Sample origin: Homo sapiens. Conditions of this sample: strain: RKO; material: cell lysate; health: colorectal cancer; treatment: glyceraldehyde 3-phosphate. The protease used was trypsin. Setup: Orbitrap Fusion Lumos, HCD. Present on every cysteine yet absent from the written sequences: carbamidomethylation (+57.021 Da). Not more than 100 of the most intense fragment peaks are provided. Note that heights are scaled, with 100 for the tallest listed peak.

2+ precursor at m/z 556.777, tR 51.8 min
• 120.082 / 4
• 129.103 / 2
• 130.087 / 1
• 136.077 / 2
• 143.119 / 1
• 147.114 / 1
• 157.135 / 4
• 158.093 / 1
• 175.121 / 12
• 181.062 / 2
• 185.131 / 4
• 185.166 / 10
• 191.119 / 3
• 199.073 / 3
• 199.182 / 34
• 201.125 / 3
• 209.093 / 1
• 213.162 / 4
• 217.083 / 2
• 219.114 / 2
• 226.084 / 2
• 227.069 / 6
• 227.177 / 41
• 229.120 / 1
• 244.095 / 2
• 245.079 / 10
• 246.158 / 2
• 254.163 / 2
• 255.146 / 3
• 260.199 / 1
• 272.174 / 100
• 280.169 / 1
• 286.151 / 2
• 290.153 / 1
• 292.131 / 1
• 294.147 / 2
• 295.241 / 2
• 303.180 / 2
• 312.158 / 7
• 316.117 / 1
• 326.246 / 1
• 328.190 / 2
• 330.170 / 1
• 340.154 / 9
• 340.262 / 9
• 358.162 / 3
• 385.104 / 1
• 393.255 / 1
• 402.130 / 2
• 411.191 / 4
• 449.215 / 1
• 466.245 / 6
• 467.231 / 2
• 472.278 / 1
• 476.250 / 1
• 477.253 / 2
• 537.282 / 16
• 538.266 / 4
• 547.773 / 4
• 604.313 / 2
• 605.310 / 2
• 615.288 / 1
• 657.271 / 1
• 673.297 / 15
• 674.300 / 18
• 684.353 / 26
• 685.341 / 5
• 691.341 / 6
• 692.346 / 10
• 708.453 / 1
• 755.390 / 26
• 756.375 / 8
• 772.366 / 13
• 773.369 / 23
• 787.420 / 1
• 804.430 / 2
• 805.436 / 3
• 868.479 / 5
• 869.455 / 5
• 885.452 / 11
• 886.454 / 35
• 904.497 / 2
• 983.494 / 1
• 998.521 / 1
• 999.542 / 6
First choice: Q(+0.98)DIAFAYQR
Reliability: 99%
Runners-up: nothing close
Chemical formula: C50H73N13O16 | Calculated monoisotopic mass: 1111.5298 Da | Share of listed intensity explained: 25% | Bond coverage: 8 of 8 | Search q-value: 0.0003 | Organism: Homo sapiens | Precursor neutral mass: 1111.539 Da
Interpreted peaks:
ion	m/z
y5	684.353
y6	755.390
y4	537.282
y1	175.121
b2	245.079
b3-18	340.154
y3	466.245
b2-18	227.069
y7	868.479
b4-18	411.191
precursor-18^2+	547.773
Imm-F	120.082
b3	358.162
a2	217.083
Imm-Y	136.077
y2	303.180
y2-17	286.151
y3-17	449.215
y8	983.494
int(AFA)	290.153
y1-17	158.093
a3	330.170